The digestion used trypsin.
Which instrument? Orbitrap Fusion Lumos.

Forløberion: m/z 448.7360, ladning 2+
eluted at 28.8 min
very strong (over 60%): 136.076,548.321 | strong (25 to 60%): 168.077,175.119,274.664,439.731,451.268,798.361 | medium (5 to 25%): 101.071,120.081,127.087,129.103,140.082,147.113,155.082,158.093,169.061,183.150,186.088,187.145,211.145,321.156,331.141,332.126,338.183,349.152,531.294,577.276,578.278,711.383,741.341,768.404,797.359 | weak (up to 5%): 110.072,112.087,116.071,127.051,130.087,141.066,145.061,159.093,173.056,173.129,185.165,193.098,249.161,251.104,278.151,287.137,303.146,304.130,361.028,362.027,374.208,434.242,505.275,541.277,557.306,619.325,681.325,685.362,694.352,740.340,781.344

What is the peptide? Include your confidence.
QGYPLYR (99%)

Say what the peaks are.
[(175.12, "y1"), (338.18, "y2"), (451.27, "y3"), (548.32, "y4"), (274.66, "y4(2+)"), (711.38, "y5"), (768.40, "y6"), (186.09, "b2"), (349.15, "b3"), (434.24, "y3-NH3"), (531.29, "y4-NH3"), (694.35, "y5-NH3"), (168.08, "b2-H2O"), (169.06, "b2-NH3"), (331.14, "b3-H2O"), (332.13, "b3-NH3"), (541.28, "b5-H2O"), (101.07, "a1"), (158.09, "a2"), (321.16, "a3"), (439.73, "parent-H2O(2+)"), (183.15, "internal-PL-CO"), (211.15, "internal-PL"), (374.21, "internal-YPL"), (112.09, "immonium R-NH3"), (136.08, "immonium Y")]

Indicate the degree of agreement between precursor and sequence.
Calculated m/z: 448.7349; error: +2.5 ppm.

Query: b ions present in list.
b2 and b3.

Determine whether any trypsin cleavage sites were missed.
Missed cleavages: none.

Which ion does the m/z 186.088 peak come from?
Identity of m/z 186.088: b2 - the first 2 residues (QG), charge 1+.